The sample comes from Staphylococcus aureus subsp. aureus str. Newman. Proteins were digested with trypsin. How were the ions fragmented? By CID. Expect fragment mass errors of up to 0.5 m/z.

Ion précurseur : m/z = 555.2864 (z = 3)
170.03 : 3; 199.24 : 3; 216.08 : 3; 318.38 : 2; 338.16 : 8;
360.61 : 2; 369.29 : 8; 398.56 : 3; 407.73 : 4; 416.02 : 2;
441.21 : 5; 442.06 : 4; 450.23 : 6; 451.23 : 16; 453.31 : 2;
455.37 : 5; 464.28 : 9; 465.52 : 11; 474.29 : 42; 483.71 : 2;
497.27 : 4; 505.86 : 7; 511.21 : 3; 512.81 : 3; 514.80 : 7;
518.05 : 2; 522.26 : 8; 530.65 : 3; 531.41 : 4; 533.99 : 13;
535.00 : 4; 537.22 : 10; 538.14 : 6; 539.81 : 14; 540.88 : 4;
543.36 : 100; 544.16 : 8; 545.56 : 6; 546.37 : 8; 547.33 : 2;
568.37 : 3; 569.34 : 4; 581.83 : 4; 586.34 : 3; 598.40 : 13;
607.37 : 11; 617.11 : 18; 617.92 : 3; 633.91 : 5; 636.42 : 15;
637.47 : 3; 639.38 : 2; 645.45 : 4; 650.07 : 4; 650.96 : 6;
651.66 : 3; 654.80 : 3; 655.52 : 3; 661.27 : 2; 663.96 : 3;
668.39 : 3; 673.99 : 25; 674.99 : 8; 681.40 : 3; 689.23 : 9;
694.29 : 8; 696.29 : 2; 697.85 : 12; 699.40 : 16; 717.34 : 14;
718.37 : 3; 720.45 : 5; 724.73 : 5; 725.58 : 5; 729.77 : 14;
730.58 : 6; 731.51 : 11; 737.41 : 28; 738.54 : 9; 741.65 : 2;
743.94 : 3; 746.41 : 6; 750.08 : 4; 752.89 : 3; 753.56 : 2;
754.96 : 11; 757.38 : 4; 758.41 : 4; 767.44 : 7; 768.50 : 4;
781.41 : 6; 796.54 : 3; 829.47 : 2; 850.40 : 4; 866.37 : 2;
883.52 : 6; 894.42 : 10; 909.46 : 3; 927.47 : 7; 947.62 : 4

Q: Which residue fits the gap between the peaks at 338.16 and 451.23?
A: Observed difference: 113.07. Matching residue: leucine or isoleucine (L/I). Residue mass: 113.08.

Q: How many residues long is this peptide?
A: 14 residues long.

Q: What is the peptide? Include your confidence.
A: EKNVDMPITNALYR
Confidence in the match: 0.99

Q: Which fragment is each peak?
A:
* 474.29 = y8^2
* 737.41 = y6
* 451.23 = y3
* 699.40 = b6-H2O
* 636.42 = y5
* 539.81 = y9^2
* 717.34 = b6
* 598.40 = b11-H2O^2
* 607.37 = b11^2
* 464.28 = b8^2
* 738.54 = y6 isotope
* 369.29 = y6^2
* 338.16 = y2
* 522.26 = y4
* 927.47 = b8
* 850.40 = y7
* 947.62 = y8
* 586.34 = b5
* 637.47 = y5 isotope
* 718.37 = b6 isotope

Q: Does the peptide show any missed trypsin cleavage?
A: 1, after K2.

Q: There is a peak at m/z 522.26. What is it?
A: That's y4 at m/z 522.26, in other words the last 4 residues (ALYR), charge 1+.

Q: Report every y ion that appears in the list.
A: y2, y3, y4, y5, y6, y7, y8 and y9.

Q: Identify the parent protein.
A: Glycerol-3-phosphate dehydrogenase [NAD(P)+] (gpsA, A6QH23), residues 296 to 309.